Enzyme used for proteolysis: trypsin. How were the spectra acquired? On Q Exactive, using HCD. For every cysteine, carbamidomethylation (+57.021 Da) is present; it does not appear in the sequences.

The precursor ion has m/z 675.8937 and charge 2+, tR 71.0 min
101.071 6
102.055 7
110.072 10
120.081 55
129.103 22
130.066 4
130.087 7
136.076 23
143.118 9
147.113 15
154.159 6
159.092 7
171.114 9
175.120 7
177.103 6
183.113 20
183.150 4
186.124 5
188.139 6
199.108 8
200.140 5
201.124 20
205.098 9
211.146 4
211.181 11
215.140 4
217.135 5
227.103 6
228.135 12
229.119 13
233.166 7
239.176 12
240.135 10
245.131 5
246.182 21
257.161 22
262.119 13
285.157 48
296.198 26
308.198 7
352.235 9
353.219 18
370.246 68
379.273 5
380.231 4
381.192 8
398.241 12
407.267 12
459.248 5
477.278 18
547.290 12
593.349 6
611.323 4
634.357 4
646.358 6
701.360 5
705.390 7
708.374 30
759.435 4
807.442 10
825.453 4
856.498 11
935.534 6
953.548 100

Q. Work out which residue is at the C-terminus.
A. K, lysine.

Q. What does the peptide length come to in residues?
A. Peptide length = 13 residues.

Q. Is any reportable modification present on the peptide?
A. None to report.

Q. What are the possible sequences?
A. GGLGLPPLVWDVK - 0.99

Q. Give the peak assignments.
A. 147.113 y1 +K, 246.182 y2 +V, 547.290 y4 +WD, 646.358 y5 +V, 759.435 y6 +L, 856.498 y7 +P, 953.548 y8 +P, 477.278 y8^2+, 228.135 b3 +GGL, 285.157 b4 +G, 398.241 b5 +L, 129.103 y1-H2O, 130.087 y1-NH3, 935.534 y8-H2O, 200.140 a3, 257.161 a4, 370.246 a5, 308.198 internal LPP, 407.267 internal PPLV, 593.349 internal PPLVW, 611.323 internal PLVWD, 708.374 internal PPLVWD, 159.092 imm W

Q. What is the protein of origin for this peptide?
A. Pathogenesis-related protein 1 (ATCAPE4, Q9SW04, Arabidopsis thaliana), residues 87 to 99.

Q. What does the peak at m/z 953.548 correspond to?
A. m/z 953.548 is identified as y8, representing the last 8 residues (PPLVWDVK), charge 1+.